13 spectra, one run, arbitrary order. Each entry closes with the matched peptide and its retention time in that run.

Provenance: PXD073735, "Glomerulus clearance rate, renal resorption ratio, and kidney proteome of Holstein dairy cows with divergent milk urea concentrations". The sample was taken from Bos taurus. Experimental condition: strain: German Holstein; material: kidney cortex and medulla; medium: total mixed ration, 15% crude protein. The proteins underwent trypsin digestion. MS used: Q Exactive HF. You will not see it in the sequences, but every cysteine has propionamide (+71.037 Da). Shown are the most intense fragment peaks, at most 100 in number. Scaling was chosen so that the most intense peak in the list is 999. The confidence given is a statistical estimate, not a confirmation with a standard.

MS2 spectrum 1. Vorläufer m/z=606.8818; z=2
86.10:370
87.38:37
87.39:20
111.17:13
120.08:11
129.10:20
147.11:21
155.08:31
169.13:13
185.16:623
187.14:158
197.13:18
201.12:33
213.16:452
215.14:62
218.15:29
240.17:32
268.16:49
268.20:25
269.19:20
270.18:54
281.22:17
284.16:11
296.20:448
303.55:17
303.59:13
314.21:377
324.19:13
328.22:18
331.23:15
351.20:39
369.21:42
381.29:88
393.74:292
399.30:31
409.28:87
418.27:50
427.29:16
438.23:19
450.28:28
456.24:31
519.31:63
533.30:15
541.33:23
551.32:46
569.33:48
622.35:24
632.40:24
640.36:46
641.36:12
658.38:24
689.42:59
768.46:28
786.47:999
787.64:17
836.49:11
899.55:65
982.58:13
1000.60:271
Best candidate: LVTLPGITSLAK
Estimated confidence: near certain
Labelled peaks: 86.10 = immonium L/I; 129.10 = y1-H2O; 147.11 = y1; 155.08 = int. PG; 185.16 = a2; 187.14 = int. TL-CO; 197.13 = int. TL-H2O; 201.12 = y2-NH3; 213.16 = b2; 215.14 = int. TL; 218.15 = y2; 268.16 = int. LPG; 296.20 = b3-H2O; 314.21 = b3; 331.23 = y3; 369.21 = int. TLPG; 393.74 = y8++; 399.30 = a4; 409.28 = b4-H2O; 418.27 = y4; 427.29 = b4; 450.28 = y9++; 456.24 = int. PGITS; 519.31 = y5; 541.33 = y11-H2O++; 569.33 = int. PGITSL; 632.40 = y6; 689.42 = y7; 768.46 = y8-H2O; 786.47 = y8; 899.55 = y9; 1000.60 = y10
Recorded at 68.3 min

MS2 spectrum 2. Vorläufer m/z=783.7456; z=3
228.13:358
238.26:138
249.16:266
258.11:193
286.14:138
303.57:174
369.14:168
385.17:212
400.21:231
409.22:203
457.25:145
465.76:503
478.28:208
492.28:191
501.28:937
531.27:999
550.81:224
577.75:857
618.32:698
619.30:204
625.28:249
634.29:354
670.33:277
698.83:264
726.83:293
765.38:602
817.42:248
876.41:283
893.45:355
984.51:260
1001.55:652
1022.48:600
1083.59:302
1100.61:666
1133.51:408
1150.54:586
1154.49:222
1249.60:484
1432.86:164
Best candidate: QVIHPNQIAVVQEQFSPSAEK
Estimated confidence: near certain
Labelled peaks: 228.13 = b2; 258.11 = int. QE; 385.17 = int. PSAE; 400.21 = b7-H2O++; 409.22 = b7++; 457.25 = b8-NH3++; 465.76 = b8++; 478.28 = b4; 492.28 = b9-H2O++; 501.28 = b9++; 531.27 = y5; 550.81 = b10++; 618.32 = y6; 765.38 = y7; 817.42 = b7; 876.41 = y8-NH3; 893.45 = y8; 984.51 = b9-NH3; 1001.55 = b9; 1022.48 = y9; 1083.59 = b10-NH3; 1100.61 = b10; 1133.51 = y10-NH3; 1150.54 = y10; 1249.60 = y11
Recorded at 53.8 min

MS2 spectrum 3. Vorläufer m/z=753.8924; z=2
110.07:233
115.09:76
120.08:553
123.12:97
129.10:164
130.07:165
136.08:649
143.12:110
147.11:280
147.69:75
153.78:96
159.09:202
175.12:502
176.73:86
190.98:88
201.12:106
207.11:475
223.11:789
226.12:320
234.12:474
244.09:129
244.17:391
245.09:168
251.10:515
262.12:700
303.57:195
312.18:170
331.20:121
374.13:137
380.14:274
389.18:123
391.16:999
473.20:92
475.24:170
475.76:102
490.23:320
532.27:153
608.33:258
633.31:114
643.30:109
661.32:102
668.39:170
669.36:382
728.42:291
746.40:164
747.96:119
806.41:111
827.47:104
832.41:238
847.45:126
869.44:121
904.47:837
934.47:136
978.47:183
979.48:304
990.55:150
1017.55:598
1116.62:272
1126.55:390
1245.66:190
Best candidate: NFEVLGTLTNSSPK
Estimated confidence: near certain
Labelled peaks: 120.08 = immonium F; 129.10 = y1-H2O; 147.11 = y1; 234.12 = a2; 244.17 = y2; 245.09 = b2-NH3; 262.12 = b2; 331.20 = y3; 374.13 = b3-NH3; 391.16 = b3; 473.20 = b4-NH3; 490.23 = b4; 532.27 = y5; 633.31 = y6; 746.40 = y7; 847.45 = y8; 904.47 = y9; 1017.55 = y10; 1116.62 = y11; 1245.66 = y12
Recorded at 64.7 min

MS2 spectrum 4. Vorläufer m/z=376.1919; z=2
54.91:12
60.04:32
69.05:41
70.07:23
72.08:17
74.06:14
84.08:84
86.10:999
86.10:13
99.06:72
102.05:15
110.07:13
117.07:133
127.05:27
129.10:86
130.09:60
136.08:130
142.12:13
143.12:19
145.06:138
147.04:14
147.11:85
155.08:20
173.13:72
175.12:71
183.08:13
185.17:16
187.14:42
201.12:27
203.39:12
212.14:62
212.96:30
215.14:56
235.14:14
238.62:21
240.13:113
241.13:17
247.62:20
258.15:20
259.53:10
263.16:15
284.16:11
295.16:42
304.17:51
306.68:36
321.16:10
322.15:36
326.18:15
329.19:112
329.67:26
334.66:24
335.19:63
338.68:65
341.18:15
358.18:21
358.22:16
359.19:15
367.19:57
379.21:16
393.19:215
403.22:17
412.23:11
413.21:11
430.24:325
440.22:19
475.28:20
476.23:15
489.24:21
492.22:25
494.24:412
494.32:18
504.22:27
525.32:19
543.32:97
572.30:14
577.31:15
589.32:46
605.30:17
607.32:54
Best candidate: GSLTAM[Oxidation]R
Estimated confidence: very likely
Labelled peaks: 60.04 = immonium S; 74.06 = immonium T; 86.10 = immonium L/I; 117.07 = a2; 127.05 = b2-H2O; 145.06 = b2; 173.13 = int. SL-CO; 175.12 = y1; 187.14 = int. LT-CO; 201.12 = int. SL; 215.14 = int. LT; 238.62 = y4-H2O++; 240.13 = b3-H2O; 247.62 = y4++; 295.16 = y5-H2O++; 304.17 = y5++; 322.15 = y2; 329.19 = y3-CH4SO; 338.68 = y6-H2O++; 341.18 = b4-H2O; 359.19 = b4; 367.19 = precursor-H2O++; 393.19 = y3; 430.24 = y4-CH4SO; 476.23 = y4-H2O; 494.24 = y4; 543.32 = y5-CH4SO; 607.32 = y5
Recorded at 10.6 min

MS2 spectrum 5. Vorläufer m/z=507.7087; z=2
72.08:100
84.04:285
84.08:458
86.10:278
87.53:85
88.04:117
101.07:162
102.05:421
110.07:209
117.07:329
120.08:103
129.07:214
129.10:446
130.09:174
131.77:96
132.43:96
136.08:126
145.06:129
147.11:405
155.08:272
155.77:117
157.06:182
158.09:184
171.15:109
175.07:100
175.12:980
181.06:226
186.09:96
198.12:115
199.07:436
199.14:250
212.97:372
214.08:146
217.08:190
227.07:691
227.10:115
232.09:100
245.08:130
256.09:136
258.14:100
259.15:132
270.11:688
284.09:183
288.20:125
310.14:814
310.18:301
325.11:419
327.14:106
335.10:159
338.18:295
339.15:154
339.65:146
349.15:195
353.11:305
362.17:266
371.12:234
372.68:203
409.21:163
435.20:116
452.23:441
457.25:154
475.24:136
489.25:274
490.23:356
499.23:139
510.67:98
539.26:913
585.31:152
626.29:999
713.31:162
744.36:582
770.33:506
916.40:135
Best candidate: EDGSSSNYR
Estimated confidence: near certain
Labelled peaks: 84.04 = immonium E-H2O; 88.04 = immonium D; 102.05 = a1; 136.08 = immonium Y; 158.09 = y1-NH3; 175.12 = y1; 214.08 = int. GSS-H2O; 217.08 = a2; 227.07 = b2-H2O; 232.09 = int. GSS; 245.08 = b2; 284.09 = b3-H2O; 338.18 = y2; 371.12 = b4-H2O; 435.20 = y3-NH3; 452.23 = y3; 539.26 = y4; 626.29 = y5; 713.31 = y6; 770.33 = y7
Recorded at 9.0 min

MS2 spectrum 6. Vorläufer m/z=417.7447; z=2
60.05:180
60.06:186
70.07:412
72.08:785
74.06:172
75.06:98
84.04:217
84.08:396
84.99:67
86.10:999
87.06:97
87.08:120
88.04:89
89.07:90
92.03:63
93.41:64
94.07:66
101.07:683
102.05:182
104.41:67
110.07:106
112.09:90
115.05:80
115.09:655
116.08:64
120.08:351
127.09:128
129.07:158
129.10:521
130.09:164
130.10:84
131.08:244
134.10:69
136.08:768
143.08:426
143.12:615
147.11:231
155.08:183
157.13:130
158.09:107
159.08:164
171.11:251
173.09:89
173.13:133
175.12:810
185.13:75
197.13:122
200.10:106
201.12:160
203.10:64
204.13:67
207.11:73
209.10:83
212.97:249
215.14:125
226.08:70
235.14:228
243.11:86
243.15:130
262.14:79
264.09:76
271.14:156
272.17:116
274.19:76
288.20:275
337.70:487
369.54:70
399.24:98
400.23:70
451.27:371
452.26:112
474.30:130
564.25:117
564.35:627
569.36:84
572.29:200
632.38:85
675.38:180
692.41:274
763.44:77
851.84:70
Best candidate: AAQLYLR
Estimated confidence: near certain
Labelled peaks: 84.04 = immonium Q-NH3; 86.10 = immonium L/I; 101.07 = immonium Q; 112.09 = immonium R-NH3; 115.09 = a2; 136.08 = immonium Y; 143.08 = b2; 158.09 = y1-NH3; 175.12 = y1; 243.15 = a3; 271.14 = b3; 288.20 = y2; 451.27 = y3; 564.35 = y4; 675.38 = y5-NH3; 692.41 = y5; 763.44 = y6
Recorded at 31.8 min

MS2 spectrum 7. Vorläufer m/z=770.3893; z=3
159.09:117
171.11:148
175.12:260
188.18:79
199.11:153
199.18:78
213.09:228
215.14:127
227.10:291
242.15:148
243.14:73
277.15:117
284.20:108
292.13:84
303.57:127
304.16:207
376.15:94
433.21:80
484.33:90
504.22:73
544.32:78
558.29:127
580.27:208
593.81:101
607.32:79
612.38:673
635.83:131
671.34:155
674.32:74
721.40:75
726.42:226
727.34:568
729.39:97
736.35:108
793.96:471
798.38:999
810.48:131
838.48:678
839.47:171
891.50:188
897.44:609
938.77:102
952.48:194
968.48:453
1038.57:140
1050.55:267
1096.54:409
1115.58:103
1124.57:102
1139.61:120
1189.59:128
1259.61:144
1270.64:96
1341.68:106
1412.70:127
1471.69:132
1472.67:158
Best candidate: IRTLQPEPDYGAAVAFFEER
Estimated confidence: near certain
Labelled peaks: 171.11 = int. AV; 175.12 = y1; 199.11 = int. PE-CO; 213.09 = int. PD; 215.14 = int. TL; 227.10 = int. PE; 242.15 = int. LQ; 292.13 = int. YGA; 304.16 = y2; 376.15 = int. PDY; 433.21 = y3; 484.33 = b4; 580.27 = y4; 607.32 = b10++; 612.38 = b5; 635.83 = b11++; 671.34 = b12++; 727.34 = y5; 736.35 = y13++; 798.38 = y6; 838.48 = b7; 897.44 = y7; 968.48 = y8; 1050.55 = b9; 1096.54 = y10; 1259.61 = y11; 1270.64 = b11; 1341.68 = b12; 1412.70 = b13; 1471.69 = y13
Recorded at 74.3 min

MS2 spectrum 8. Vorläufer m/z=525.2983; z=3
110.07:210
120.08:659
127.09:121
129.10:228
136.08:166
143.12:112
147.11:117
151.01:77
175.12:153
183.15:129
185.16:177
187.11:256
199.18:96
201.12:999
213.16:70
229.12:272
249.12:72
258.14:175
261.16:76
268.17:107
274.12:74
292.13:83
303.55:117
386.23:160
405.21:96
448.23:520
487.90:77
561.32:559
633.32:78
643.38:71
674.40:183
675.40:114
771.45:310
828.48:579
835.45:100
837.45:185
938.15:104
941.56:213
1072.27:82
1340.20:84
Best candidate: DLFSGLIGPLIVCR
Estimated confidence: near certain
Labelled peaks: 120.08 = immonium F; 175.12 = y1; 185.16 = int. IV-CO; 201.12 = a2; 213.16 = int. IV; 229.12 = b2; 258.14 = int. SGL; 261.16 = int. LF; 268.17 = int. IGP; 274.12 = int. VC; 292.13 = int. FSG; 386.23 = y6++; 405.21 = int. LFSG; 448.23 = y3; 561.32 = y4; 633.32 = b6; 674.40 = y5; 771.45 = y6; 828.48 = y7; 941.56 = y8
Recorded at 85.9 min

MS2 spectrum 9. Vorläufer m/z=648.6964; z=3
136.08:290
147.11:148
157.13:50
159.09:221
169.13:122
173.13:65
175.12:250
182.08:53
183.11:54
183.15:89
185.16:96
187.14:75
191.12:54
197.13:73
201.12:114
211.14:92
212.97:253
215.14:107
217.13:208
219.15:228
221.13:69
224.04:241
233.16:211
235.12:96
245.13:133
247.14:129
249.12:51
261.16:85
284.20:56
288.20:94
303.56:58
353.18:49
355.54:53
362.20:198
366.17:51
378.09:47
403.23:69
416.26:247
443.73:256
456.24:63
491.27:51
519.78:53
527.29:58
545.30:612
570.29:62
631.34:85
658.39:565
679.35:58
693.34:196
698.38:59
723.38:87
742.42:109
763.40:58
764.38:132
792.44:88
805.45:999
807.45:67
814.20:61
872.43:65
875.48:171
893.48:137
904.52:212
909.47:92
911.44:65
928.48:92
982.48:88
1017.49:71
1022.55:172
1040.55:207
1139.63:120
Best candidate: LMPHTVLTFVFLEQLR
Estimated confidence: near certain
Labelled peaks: 173.13 = int. TV-CO; 175.12 = y1; 183.11 = int. TV-H2O; 187.14 = int. LT-CO; 197.13 = int. LT-H2O; 201.12 = int. TV; 215.14 = int. LT; 217.13 = a2; 219.15 = int. FV-CO; 221.13 = int. TF-CO; 233.16 = int. FL-CO; 235.12 = int. PH; 245.13 = b2; 247.14 = int. FV; 249.12 = int. TF; 261.16 = int. FL; 288.20 = y2; 403.23 = y6++; 416.26 = y3; 527.29 = y4-H2O; 545.30 = y4; 658.39 = y5; 679.35 = b6; 792.44 = b7; 805.45 = y6; 875.48 = b8-H2O; 893.48 = b8; 904.52 = y7; 1022.55 = b9-H2O; 1040.55 = b9; 1139.63 = b10
Recorded at 84.6 min

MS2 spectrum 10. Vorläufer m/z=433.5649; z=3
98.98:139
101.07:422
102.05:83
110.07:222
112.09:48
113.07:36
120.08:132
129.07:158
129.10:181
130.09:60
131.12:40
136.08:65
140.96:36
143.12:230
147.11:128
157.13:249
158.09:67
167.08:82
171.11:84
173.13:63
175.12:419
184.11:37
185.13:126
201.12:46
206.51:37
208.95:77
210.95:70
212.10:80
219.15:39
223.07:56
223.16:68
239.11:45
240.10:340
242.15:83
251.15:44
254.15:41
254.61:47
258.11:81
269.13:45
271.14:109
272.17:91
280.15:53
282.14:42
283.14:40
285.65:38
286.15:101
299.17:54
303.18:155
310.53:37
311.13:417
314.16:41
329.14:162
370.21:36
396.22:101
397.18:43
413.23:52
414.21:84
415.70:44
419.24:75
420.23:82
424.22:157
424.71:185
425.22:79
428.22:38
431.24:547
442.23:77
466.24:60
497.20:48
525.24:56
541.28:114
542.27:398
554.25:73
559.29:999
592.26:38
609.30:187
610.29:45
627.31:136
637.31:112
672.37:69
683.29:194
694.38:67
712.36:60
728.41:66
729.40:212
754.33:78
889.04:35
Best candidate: EQALQGLQQQR
Estimated confidence: near certain
Labelled peaks: 101.07 = immonium Q; 102.05 = a1; 112.09 = immonium R-NH3; 143.12 = int. GL-CO; 157.13 = int. AL-CO; 158.09 = y1-NH3; 171.11 = int. GL; 175.12 = y1; 185.13 = int. AL; 240.10 = b2-H2O; 242.15 = int. LQ; 258.11 = b2; 280.15 = y4++; 286.15 = y2-NH3; 299.17 = int. LQG; 303.18 = y2; 311.13 = b3-H2O; 329.14 = b3; 370.21 = int. LQQ; 413.23 = y3-H2O; 414.21 = y3-NH3; 424.22 = b4-H2O; 431.24 = y3; 442.23 = b4; 541.28 = y4-H2O; 542.27 = y4-NH3; 559.29 = y4; 609.30 = b6-H2O; 627.31 = b6; 672.37 = y5; 729.40 = y6
Recorded at 31.1 min

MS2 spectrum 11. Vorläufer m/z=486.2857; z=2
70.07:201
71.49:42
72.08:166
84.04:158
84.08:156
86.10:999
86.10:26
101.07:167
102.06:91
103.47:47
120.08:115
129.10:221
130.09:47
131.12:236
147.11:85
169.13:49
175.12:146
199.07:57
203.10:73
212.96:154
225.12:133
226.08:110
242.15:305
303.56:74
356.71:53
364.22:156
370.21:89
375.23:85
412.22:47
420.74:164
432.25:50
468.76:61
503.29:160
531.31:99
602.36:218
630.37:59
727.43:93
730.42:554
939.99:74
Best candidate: LQQVQSLR
Estimated confidence: near certain
Labelled peaks: 72.08 = immonium V; 84.04 = immonium Q-NH3; 86.10 = immonium L/I; 101.07 = immonium Q; 175.12 = y1; 225.12 = b2-NH3; 242.15 = b2; 356.71 = y6-H2O++; 370.21 = b3; 375.23 = y3; 420.74 = y7-H2O++; 503.29 = y4; 602.36 = y5; 730.42 = y6
Recorded at 24.5 min

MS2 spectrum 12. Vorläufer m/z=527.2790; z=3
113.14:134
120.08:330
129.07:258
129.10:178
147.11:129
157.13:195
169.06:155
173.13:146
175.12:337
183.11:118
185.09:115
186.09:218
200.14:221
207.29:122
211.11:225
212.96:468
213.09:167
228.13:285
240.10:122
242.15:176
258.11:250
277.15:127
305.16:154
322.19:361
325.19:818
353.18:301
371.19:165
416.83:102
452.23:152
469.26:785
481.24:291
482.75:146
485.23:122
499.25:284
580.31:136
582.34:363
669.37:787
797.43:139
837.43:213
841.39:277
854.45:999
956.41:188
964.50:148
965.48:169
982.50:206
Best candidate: EGAIQVQGQSLFFR
Estimated confidence: near certain
Labelled peaks: 120.08 = immonium F; 129.07 = int. GA; 169.06 = b2-H2O; 175.12 = y1; 186.09 = int. QG; 200.14 = int. QV-CO; 228.13 = int. QV; 240.10 = b3-H2O; 242.15 = int. IQ; 258.11 = b3; 305.16 = y2-NH3; 322.19 = y2; 353.18 = b4-H2O; 371.19 = b4; 452.23 = y3-NH3; 469.26 = y3; 481.24 = b5-H2O; 482.75 = y8-H2O++; 499.25 = b5; 580.31 = b6-H2O; 582.34 = y4; 669.37 = y5; 797.43 = y6; 837.43 = y7-NH3; 854.45 = y7; 964.50 = y8-H2O; 965.48 = y8-NH3; 982.50 = y8
Recorded at 66.9 min

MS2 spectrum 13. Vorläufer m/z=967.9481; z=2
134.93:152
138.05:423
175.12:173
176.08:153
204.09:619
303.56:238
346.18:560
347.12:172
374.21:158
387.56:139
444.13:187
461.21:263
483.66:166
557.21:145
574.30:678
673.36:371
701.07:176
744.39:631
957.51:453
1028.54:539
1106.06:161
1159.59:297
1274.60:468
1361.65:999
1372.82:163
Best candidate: SSGDNLSDMANVAVIDGNR
Estimated confidence: near certain
Labelled peaks: 175.12 = y1; 346.18 = y3; 347.12 = b4; 444.13 = b5-NH3; 461.21 = y4; 557.21 = b6-NH3; 574.30 = y5; 673.36 = y6; 744.39 = y7; 957.51 = y9; 1028.54 = y10; 1159.59 = y11; 1274.60 = y12; 1361.65 = y13
Recorded at 63.6 min